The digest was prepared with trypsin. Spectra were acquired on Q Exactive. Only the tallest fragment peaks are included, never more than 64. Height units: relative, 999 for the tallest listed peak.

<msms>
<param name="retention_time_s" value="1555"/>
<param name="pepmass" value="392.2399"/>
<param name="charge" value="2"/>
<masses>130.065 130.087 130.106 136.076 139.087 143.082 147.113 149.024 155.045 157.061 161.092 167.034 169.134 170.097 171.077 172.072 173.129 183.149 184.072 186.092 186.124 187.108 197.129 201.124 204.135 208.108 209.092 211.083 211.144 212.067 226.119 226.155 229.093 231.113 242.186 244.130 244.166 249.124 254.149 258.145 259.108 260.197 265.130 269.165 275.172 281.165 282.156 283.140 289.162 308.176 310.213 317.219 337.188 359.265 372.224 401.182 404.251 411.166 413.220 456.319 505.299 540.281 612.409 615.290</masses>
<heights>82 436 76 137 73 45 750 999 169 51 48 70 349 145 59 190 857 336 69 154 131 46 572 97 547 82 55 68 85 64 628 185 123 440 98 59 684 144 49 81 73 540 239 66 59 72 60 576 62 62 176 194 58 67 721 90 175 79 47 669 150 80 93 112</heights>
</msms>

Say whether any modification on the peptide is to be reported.
No modifications to list.

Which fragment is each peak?
y(1) +K at 147.113, y(2) +L at 260.197, y(3) +V at 359.265, y(4) +P at 456.319, y(6) +GV at 612.409, b(2) +GN at 172.072, b(3) +G at 229.093, y(1)-NH3 at 130.087, y(2)-H2O at 242.186, b(2)-NH3 at 155.045, b(3)-H2O at 211.083, b(3)-NH3 at 212.067, GVP internal at 254.149, PVL internal at 310.213

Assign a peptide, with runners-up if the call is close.
GNGVPVLK [confident, 99%]

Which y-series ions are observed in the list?
y1, y2, y3, y4 and y6.

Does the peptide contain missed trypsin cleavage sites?
None present.